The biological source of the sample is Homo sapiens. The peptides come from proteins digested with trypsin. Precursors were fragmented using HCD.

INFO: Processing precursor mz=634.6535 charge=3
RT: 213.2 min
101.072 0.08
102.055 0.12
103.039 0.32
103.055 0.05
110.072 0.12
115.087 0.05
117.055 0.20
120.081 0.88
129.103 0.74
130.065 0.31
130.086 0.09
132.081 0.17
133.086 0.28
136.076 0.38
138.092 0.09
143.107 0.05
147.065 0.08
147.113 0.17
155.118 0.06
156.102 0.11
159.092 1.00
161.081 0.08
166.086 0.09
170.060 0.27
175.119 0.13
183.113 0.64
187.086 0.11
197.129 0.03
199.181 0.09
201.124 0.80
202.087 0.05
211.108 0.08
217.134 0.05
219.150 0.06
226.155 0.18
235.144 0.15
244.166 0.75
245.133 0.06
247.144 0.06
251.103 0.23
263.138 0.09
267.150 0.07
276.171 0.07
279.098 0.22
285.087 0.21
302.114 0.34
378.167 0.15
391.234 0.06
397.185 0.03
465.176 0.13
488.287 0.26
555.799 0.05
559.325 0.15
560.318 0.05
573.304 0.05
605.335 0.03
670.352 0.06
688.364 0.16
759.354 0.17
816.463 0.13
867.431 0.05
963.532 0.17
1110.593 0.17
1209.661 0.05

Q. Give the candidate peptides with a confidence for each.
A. EVWDYVFFKEAPFPK (confident, 99%)

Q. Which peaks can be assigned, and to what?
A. immonium W = 159.092; immonium F = 120.081; a2 = 201.124; y2 = 244.166; y1-H2O = 129.103; immonium Y = 136.076; internal WD = 302.114; y4 = 488.287; internal DY-CO = 251.103; internal DY = 279.098; y2-H2O = 226.155; y1 = 147.113; y8 = 963.532; y9 = 1110.593; y6 = 688.364; internal DYV = 378.167; y5 = 559.325; internal YV-CO = 235.144; y7 = 816.463; internal WDY = 465.176; a1 = 102.055; internal YV = 263.138; y1-NH3 = 130.086; b2-H2O = 211.108; internal FK = 276.171; internal VF-CO = 219.150; internal VF = 247.144; y6-H2O = 670.352; y3 = 391.234; y9 2+ = 555.799; y10 = 1209.661; b3-H2O = 397.185; y10 2+ = 605.335

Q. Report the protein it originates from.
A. Leucine--tRNA ligase, cytoplasmic (LARS1, Q9P2J5), residues 633 to 647.

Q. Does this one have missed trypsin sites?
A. The missed-cleavage count is 1, with no cut after K9.

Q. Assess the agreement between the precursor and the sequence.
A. The theoretical m/z is 634.6539, which gives an error of -0.7 ppm.

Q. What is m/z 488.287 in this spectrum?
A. The peak at m/z 488.287 is assigned to y4, which represents the last 4 residues (PFPK), charge 1+.